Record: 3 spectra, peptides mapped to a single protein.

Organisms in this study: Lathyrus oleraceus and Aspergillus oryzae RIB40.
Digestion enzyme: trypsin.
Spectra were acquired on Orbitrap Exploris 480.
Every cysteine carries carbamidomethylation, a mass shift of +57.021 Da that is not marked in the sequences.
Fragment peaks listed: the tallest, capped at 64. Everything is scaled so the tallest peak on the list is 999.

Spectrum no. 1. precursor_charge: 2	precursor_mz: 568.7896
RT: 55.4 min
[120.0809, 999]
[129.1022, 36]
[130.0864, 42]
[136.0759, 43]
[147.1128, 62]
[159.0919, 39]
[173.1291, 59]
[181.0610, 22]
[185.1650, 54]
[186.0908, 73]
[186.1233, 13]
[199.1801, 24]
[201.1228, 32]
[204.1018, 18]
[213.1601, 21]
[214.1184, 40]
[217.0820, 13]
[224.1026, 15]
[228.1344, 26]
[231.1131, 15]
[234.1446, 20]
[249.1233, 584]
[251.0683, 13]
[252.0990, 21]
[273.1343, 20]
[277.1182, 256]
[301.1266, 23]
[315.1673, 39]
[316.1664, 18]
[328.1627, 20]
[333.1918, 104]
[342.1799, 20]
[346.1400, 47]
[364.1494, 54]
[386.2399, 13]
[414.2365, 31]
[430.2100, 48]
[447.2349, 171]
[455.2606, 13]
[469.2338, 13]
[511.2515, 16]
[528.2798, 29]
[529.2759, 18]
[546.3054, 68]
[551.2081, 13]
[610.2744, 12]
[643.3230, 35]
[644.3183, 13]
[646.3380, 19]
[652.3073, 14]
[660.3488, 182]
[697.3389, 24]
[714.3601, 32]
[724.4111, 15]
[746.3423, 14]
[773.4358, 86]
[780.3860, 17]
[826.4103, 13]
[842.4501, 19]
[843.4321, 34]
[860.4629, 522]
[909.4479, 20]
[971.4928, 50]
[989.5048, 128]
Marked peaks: y1 +K = 147.1128 | y2 +W = 333.1918 | y3 +N = 447.2349 | y4 +V = 546.3054 | y5 +N = 660.3488 | y6 +L = 773.4358 | y7 +S = 860.4629 | y8 +E = 989.5048 | b2 +FE = 277.1182 | b3 +S = 364.1494 | y1-H2O = 129.1022 | y1-NH3 = 130.0864 | y2-NH3 = 316.1664 | y3-NH3 = 430.2100 | y4-NH3 = 529.2759 | y5-NH3 = 643.3230 | y7-H2O = 842.4501 | y7-NH3 = 843.4321 | y8-H2O = 971.4928 | b3-H2O = 346.1400 | a2 = 249.1233 | internal SL-CO = 173.1291 | internal NV-CO = 186.1233 | internal SL = 201.1228 | internal NV = 214.1184 | internal ES = 217.0820 | internal LN = 228.1344 | internal SLN = 315.1673 | internal NVN = 328.1627 | internal SLNV = 414.2365 | imm. F = 120.0809 | imm. W = 159.0919
Leading candidate: FESLNVNWK
Est. probability: 99%
Other possibilities: none close

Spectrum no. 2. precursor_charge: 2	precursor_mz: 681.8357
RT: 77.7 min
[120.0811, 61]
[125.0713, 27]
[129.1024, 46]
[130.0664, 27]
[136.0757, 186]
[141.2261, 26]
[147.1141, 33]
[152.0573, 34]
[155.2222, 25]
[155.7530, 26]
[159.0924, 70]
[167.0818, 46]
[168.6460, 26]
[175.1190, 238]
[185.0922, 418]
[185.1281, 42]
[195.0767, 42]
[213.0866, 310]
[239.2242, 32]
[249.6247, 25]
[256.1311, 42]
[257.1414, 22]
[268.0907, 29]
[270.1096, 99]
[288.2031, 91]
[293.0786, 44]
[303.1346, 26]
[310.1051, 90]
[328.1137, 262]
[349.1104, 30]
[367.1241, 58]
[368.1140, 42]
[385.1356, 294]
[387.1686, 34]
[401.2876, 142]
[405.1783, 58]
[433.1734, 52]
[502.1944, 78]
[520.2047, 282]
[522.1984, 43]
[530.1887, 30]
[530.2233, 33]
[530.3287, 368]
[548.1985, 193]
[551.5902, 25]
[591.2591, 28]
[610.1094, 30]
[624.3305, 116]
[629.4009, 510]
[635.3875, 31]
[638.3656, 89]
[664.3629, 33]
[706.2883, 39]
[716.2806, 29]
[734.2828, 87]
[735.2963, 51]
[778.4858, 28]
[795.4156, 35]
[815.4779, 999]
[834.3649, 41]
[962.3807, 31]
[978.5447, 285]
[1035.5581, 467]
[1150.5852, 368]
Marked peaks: y1 +R = 175.1190 | y2 +I = 288.2031 | y3 +L = 401.2876 | y4 +E = 530.3287 | y5 +V = 629.4009 | y6 +W = 815.4779 | y7 +Y = 978.5447 | y8 +G = 1035.5581 | y9 +D = 1150.5852 | y10(2+) +P = 624.3305 | b2 +DP = 213.0866 | b3 +D = 328.1137 | b4 +G = 385.1356 | b5 +Y = 548.1985 | b6 +W = 734.2828 | b8 +VE = 962.3807 | b2-H2O = 195.0767 | b3-H2O = 310.1051 | b4-H2O = 367.1241 | b5-H2O = 530.1887 | a2 = 185.0922 | a5 = 520.2047 | a6 = 706.2883 | internal PDG = 270.1096 | internal PDGY = 433.1734 | internal DGYW = 522.1984 | imm. Y = 136.0757 | imm. W = 159.0924
Leading candidate: DPDGYWVELIR
Est. probability: 99%
Other possibilities: none close

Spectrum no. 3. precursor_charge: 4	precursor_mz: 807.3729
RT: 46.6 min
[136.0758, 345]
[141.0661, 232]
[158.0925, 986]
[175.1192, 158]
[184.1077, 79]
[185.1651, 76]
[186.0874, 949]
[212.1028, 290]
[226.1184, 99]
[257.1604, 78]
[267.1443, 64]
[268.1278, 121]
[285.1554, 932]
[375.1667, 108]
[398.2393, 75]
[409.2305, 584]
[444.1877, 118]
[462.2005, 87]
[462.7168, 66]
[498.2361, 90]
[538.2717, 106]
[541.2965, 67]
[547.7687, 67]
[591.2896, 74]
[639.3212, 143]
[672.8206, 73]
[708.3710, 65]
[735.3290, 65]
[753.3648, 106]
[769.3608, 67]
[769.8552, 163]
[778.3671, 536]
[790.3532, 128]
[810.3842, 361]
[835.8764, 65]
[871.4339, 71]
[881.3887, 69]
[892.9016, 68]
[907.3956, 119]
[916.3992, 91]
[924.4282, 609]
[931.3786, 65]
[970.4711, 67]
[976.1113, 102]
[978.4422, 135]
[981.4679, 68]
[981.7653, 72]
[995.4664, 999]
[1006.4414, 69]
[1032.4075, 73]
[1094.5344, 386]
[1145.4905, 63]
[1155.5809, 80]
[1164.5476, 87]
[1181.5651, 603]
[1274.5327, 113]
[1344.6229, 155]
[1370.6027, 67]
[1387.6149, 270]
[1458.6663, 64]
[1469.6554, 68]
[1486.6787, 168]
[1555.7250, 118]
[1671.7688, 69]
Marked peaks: y1 +R = 175.1192 | y3 +PH = 409.2305 | y4 +E = 538.2717 | y5 +T = 639.3212 | y6 +N = 753.3648 | y7 +G = 810.3842 | y8 +N = 924.4282 | y8(2+) = 462.7168 | y9 +A = 995.4664 | y9(2+) = 498.2361 | y10 +V = 1094.5344 | y10(2+) = 547.7687 | y11 +S = 1181.5651 | y11(2+) = 591.2896 | y12 +Y = 1344.6229 | y12(2+) = 672.8206 | y13 +N = 1458.6663 | y14 +P = 1555.7250 | y14(2+) = 778.3671 | y15(2+) +D = 835.8764 | y16(2+) +N = 892.9016 | b2 +NA = 186.0874 | b3 +V = 285.1554 | b4 +L = 398.2393 | b10 = 1155.5809 | b15 = 1671.7688 | y8-NH3 = 907.3956 | y9-NH3 = 978.4422 | y11-NH3 = 1164.5476 | y14-H2O(2+) = 769.3608 | b3-H2O = 267.1443 | b3-NH3 = 268.1278 | a2 = 158.0925 | a3 = 257.1604 | internal PN-CO = 184.1077 | internal PN = 212.1028 | internal PNY = 375.1667 | internal PNYS = 462.2005 | imm. Y = 136.0758
Leading candidate: NAVLELTHNYGTENDPNYSVANGNTEPHR
Est. probability: 99%
Other possibilities: none close

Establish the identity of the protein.
Lactoylglutathione lyase (AO090003000140, Q2UM50, Aspergillus oryzae).

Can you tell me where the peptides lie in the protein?
NAVLELTHNYGTENDPNYSVANGNTEPHR (68-96), DPDGYWVELIR (139-149), FESLNVNWK (274-282).

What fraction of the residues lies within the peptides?
Covered: 49 of 318 residues = 15%.